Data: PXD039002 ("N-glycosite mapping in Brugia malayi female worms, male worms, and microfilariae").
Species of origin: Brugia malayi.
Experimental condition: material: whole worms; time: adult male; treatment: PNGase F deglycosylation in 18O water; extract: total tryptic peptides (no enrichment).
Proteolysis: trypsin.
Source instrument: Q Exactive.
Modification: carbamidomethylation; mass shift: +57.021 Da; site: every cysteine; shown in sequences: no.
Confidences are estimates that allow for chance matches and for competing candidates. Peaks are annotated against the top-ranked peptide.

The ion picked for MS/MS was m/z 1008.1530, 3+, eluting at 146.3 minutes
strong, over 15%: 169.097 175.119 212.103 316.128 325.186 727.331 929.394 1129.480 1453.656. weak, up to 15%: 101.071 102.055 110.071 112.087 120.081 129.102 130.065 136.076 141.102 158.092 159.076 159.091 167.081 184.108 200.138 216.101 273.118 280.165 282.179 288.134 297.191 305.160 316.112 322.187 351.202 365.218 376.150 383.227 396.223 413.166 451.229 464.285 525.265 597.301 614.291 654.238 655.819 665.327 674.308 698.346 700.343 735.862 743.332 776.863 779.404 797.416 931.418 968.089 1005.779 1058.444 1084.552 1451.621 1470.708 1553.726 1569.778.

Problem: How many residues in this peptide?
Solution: Number of residues: 28.

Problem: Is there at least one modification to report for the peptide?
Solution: No.

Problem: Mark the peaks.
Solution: y1 +R = 175.119 | y2 +F = 322.187 | y3 +E = 451.229 | y4 +Y = 614.291 | y5 +E = 743.332 | y7 +GE = 929.394 | y8 +E = 1058.444 | y9 +A = 1129.480 | y12 +PNL = 1453.656 | y12^2 = 727.331 | y13^2 +V = 776.863 | b2 +WE = 316.128 | b5 +PAL = 597.301 | b6 +T = 698.346 | b7 +V = 797.416 | b15 = 1470.708 | b16 +V = 1569.778 | y1-NH3 = 158.092 | y2-NH3 = 305.160 | b7-H2O = 779.404 | a2 = 288.134 | int PA-CO = 141.102 | int PA = 169.097 | int PN-CO = 184.108 | int PN = 212.103 | int SGQ = 273.118 | int PAL = 282.179 | int EGE = 316.112 | int PNL = 325.186 | int PALT = 383.227 | int PNLA = 396.223 | int PNLAE = 525.265 | immonium Q = 101.071 | immonium E = 102.055 | immonium R-NH3 = 112.087 | immonium F = 120.081 | immonium Y = 136.076 | immonium W = 159.091

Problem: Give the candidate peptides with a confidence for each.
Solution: {"WEPALTVSGQSTAAAVPNLAEGEEYEFR": "very strong"}